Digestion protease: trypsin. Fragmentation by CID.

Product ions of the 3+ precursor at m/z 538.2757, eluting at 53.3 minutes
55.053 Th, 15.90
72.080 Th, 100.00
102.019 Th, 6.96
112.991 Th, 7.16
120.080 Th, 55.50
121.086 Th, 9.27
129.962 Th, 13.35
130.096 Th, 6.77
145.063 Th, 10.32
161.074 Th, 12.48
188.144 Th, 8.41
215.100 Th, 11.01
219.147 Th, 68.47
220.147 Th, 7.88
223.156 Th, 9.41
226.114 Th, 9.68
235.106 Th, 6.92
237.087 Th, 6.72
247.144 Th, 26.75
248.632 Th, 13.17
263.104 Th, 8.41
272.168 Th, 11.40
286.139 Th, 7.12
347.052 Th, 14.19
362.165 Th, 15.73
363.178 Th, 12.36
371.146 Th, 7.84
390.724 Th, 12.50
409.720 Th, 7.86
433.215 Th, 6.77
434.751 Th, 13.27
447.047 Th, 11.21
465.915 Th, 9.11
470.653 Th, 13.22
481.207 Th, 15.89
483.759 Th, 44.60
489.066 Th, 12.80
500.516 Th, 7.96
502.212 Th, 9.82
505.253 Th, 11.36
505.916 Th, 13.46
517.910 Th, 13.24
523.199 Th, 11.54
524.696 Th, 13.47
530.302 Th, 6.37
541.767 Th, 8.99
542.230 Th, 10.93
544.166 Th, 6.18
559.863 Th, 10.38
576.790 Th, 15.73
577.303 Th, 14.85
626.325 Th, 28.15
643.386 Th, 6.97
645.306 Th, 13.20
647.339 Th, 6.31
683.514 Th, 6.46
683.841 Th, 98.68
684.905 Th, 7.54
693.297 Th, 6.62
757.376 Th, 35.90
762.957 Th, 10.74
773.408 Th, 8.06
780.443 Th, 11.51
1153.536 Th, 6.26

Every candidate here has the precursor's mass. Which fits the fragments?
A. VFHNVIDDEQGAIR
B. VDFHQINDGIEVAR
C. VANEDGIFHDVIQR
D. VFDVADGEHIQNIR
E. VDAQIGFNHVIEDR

The answer is D. Totals of matched b and y ions: 3 for A, 4 for B, 1 for C, 11 for D and 3 for E.

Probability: 99%
Fragment ions: 72.080 -> imm V; 683.841 -> y12^2; 219.147 -> a2; 120.080 -> imm F; 483.759 -> y8^2; 757.376 -> y13^2; 626.325 -> y11^2; 247.144 -> b2; 362.165 -> b3; 576.790 -> y10^2; 390.724 -> y6^2; 780.443 -> y6; 505.253 -> y13^3; 215.100 -> internal DV; 263.104 -> internal FD; 286.139 -> internal DVA; 643.386 -> y5; 235.106 -> internal FD-CO; 530.302 -> y4